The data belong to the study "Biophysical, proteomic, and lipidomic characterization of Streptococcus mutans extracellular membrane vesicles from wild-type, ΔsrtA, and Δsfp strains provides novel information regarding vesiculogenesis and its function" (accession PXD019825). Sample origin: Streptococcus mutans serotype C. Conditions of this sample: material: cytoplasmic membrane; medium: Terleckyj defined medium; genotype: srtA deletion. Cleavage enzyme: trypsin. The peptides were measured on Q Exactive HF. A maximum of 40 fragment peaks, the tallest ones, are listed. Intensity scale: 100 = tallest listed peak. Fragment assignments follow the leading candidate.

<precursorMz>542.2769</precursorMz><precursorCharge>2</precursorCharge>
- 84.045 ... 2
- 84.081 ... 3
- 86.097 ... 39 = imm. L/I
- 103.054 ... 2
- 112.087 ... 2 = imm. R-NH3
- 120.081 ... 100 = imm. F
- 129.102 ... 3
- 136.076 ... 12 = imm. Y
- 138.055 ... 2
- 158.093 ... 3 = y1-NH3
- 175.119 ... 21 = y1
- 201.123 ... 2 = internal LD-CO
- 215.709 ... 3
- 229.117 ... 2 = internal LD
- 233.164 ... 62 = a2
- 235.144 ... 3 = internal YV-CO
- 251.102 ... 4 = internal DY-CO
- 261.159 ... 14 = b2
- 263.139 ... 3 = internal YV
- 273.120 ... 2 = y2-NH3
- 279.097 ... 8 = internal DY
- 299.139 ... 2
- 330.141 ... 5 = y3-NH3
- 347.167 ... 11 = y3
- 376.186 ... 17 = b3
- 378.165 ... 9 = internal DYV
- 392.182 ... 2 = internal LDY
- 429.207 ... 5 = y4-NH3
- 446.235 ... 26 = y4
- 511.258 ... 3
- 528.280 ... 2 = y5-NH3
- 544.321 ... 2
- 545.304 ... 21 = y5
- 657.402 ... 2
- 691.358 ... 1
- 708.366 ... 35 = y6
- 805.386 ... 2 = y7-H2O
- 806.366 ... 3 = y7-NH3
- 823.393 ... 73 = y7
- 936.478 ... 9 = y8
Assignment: FLDYVVGDR, probability 0.99
Elemental formula: C50H74N12O15 | Calculated mass: 1082.5397 Da | Error: -0.4 ppm | Matched intensity: 95% | Bonds covered: 7 of 8 | Source protein: Penicillin-binding protein PBP2X (pbp2x, A0AAX1K0V7) | Residues: 8-16 | Organism: Streptococcus mutans | Residues whose order the peaks leave open: G7-D8